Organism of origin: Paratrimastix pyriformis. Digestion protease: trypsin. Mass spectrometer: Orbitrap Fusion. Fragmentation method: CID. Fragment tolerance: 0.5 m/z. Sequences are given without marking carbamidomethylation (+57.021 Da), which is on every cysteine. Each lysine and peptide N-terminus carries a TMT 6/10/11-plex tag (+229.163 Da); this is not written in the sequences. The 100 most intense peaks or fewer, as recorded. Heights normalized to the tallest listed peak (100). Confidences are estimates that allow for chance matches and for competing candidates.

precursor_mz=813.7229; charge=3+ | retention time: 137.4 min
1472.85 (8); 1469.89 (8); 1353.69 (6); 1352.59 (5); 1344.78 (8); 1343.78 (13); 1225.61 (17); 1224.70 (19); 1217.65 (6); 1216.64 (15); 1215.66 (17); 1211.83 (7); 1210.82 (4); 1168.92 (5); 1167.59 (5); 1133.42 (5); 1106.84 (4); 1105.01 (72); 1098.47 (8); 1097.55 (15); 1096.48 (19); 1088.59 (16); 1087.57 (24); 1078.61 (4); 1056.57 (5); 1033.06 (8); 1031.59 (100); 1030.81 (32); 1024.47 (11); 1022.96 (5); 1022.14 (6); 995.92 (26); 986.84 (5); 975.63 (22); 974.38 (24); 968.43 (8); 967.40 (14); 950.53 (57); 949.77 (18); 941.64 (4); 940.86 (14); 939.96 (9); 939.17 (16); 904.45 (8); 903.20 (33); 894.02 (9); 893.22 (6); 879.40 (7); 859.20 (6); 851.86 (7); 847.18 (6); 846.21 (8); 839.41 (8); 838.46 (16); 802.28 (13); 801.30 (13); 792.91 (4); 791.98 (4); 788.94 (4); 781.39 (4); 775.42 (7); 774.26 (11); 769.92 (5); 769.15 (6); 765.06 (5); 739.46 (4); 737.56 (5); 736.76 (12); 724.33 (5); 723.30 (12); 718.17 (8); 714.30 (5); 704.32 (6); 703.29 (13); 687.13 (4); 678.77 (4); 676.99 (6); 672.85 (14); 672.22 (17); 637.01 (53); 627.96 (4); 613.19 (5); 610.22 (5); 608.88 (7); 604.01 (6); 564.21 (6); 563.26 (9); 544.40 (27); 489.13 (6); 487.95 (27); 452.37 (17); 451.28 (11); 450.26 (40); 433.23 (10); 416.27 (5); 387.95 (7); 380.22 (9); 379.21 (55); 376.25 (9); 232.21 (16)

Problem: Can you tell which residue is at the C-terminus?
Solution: Residue: arginine (R).

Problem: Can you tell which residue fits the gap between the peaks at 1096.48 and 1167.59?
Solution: The residue matching the gap of 71.11 is alanine (A), residue mass 71.04.

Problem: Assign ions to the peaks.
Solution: 232.21 (y2 +GR), 379.21 (y3 +F), 450.26 (y4 +A), 563.26 (y5 +I), 723.30 (y6 +C), 838.46 (y7 +D), 967.40 (y8 +E), 1096.48 (y9 +E), 1167.59 (y10 +A), 1352.59 (y12 +QG), 676.99 (y12(2+)), 703.29 (b5), 774.26 (b6 +A), 452.37 (b7(2+) +E), 974.38 (b8 +A), 487.95 (b8(2+)), 1087.57 (b9 +L), 544.40 (b9(2+)), 1215.66 (b10 +Q), 637.01 (b11(2+) +G), 1343.78 (b12 +A), 672.22 (b12(2+)), 1472.85 (b13 +E), 736.76 (b13(2+)), 801.30 (b14(2+) +E), 939.17 (b16(2+) +DC), 1030.81 (b18(2+) +IA), 1105.01 (b19(2+) +F), 433.23 (y4-NH3), 627.96 (b11-H2O(2+)), 380.22 (y3 M+1), 451.28 (y4 M+1), 704.32 (b5 M+1), 775.42 (b6 M+1), 839.41 (y7 M+1), 968.43 (y8 M+1), 1088.59 (b9 M+1), 1097.55 (y9 M+1), 1216.64 (b10 M+1), 1344.78 (b12 M+1)

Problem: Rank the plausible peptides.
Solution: AMGDVAEALQGAEEDCIAFGR
Confidence: secure

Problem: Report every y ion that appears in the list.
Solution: y2, y3, y4, y5, y6, y7, y8, y9, y10 and y12.

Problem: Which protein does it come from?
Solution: SH3 domain-containing protein (PAPYR_2097, A0ABQ8UVC3), residues 144 to 164.

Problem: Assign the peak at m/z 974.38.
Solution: The signal at m/z 974.38 corresponds to b8, namely the first 8 residues (AMGDVAEA), charge 1+.

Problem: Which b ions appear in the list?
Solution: b5, b6, b7, b8, b9, b10, b11, b12, b13, b14, b16, b18 and b19.